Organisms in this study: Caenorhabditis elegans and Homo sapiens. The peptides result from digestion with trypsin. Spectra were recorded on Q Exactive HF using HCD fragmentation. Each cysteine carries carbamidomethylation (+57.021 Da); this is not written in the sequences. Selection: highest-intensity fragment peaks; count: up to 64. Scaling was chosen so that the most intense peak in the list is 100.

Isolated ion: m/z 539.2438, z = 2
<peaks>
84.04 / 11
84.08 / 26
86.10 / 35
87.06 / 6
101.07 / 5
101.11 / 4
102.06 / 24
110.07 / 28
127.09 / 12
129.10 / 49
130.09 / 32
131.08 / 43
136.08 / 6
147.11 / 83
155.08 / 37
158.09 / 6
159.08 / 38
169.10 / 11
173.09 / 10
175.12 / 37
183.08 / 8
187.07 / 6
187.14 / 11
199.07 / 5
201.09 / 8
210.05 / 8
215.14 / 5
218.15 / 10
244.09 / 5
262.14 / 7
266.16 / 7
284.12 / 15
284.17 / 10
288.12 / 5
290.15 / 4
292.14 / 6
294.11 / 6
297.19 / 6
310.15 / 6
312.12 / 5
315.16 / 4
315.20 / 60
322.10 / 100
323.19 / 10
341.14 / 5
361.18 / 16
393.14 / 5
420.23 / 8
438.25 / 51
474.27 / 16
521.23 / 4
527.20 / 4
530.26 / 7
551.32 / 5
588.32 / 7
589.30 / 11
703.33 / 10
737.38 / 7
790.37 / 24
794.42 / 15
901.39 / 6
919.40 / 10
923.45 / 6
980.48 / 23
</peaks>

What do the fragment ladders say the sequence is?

The 2+ precursor at m/z 539.2438 corresponds to a neutral mass of 1076.473 Da.

y ions read from the C-terminal end; the starting point is water plus a proton (19.018):
y1 175.12: +156.10 = R
y2 290.15: +115.03 = D
y3 361.18: +71.03 = A
y4 474.27: +113.09 = L/I
y5 589.30: +115.03 = D
y6 703.33: +114.03 = N
y7 790.37: +87.04 = S
y8 919.40: +129.03 = E
The gap from the last y ion to the whole peptide (MH+) is 158.08, which corresponds to perhaps A + S, or G + T (order unknown)

From a start of one proton (1.007), the b ions read from the N-terminal end:
b2 159.08: +158.07 = perhaps A + S, or G + T (order unknown)
b3 288.12: +129.04 = E

Partial sequence: <158.07>ESNDLADR. L stands for leucine or isoleucine, which have the same mass.

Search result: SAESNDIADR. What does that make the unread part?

SA weighs 158.069, for the gap of 158.07.
The peptide's calculated mass is 1076.473 Da.

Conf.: very strong
Annotated peaks: a2 (131.08) | b2 (159.08) | y1 (175.12) | imm(L/I) (86.10) | imm(E) (102.06) | y7 (790.37) | y3 (361.18) | y4 (474.27) | imm(E-H2O) (84.04) | y5 (589.30) | y6 (703.33) | y8 (919.40) | y8-H2O (901.39) | y1-NH3 (158.09) | imm(N) (87.06) | b3 (288.12) | y2 (290.15)